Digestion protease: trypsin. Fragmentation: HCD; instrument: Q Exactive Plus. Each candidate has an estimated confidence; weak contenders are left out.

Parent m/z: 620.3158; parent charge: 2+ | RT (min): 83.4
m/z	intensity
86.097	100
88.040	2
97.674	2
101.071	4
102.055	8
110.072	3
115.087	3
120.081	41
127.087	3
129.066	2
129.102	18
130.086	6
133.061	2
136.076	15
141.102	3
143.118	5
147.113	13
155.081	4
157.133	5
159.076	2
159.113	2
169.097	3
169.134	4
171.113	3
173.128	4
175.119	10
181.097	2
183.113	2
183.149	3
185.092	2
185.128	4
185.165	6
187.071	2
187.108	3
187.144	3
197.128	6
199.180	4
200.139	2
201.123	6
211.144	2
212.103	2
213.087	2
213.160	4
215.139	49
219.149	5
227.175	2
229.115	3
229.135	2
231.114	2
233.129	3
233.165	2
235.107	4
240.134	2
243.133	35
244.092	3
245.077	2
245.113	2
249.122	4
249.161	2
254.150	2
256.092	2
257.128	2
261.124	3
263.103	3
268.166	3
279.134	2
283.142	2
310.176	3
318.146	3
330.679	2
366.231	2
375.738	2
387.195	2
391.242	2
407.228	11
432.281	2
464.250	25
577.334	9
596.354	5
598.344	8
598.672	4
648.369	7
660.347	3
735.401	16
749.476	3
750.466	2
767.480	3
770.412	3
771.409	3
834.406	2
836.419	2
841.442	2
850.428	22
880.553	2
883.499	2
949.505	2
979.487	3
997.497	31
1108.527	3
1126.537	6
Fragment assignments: y1 147.11; y2 310.18; y3 407.23; y4 464.25; y5 577.33; y6 648.37; y7 735.40; y8 850.43; y9 997.50; y10 1126.54; b2 243.13; y1-H2O 129.10; y1-NH3 130.09; y9-H2O 979.49; y10-H2O 1108.53; a2 215.14; int GP-CO 127.09; int LG-CO 143.12; int GP 155.08; int AL-CO 157.13; int SA 159.08; int LG 171.11; int AL 185.13; int PY-CO 233.13; int FN(deam)-CO 235.11; int PY 261.12; int FN(deam) 263.10; int LGP 268.17; int GPY 318.15; imm(L/I) 86.10; imm(E) 102.06; imm(F) 120.08; imm(Y) 136.08
Match: IEFN(deam)SALGPYK (confidence 0.99)
Molecular formula: C58H86N12O18; Theoretical neutral mass: 1238.6183 Da; Precursor error: -1.0 ppm; Matched intensity: 71%; Cleavages seen: 10 of 10; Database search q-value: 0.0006; Neutral mass: 1238.617 Da; Order not fixed by the main ion series: none